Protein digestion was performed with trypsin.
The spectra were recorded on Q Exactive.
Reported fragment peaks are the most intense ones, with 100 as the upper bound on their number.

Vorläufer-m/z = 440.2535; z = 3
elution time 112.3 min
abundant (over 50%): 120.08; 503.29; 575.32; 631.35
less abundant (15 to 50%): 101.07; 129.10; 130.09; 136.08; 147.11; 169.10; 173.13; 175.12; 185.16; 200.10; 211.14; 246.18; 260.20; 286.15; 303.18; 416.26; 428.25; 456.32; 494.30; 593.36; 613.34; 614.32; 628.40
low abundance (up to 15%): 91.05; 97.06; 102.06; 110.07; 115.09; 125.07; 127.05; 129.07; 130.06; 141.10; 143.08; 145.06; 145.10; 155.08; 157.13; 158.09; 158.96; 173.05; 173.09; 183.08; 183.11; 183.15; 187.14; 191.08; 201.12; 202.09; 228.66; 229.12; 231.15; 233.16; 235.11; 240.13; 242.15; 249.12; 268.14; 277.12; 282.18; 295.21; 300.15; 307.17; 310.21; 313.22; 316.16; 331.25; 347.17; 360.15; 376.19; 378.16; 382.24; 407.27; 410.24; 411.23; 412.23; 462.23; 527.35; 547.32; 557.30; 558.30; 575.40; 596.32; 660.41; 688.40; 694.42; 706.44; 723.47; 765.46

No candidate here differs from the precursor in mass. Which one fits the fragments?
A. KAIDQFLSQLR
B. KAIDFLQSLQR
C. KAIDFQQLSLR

Chosen: B (KAIDFLQSLQR). Compare the matched b and y ions: 5 for A, 9 for B and 4 for C.

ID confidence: 0.99
Fragment assignments: {"175.12": "y1", "303.18": "y2", "416.26": "y3", "503.29": "y4", "631.35": "y5", "313.22": "b3", "428.25": "b4", "575.32": "b5", "688.40": "b6", "158.09": "y1-NH3", "286.15": "y2-NH3", "613.34": "y5-H2O", "614.32": "y5-NH3", "307.17": "y5-H2O^2", "183.11": "b2-NH3", "295.21": "b3-H2O", "410.24": "b4-H2O", "557.30": "b5-H2O", "558.30": "b5-NH3", "547.32": "a5", "660.41": "a6", "173.13": "internal-SL-CO", "201.12": "internal-SL", "229.12": "internal-ID", "242.15": "internal-LQ", "300.15": "internal-AID", "376.19": "internal-IDF", "101.07": "immonium Q", "120.08": "immonium F"}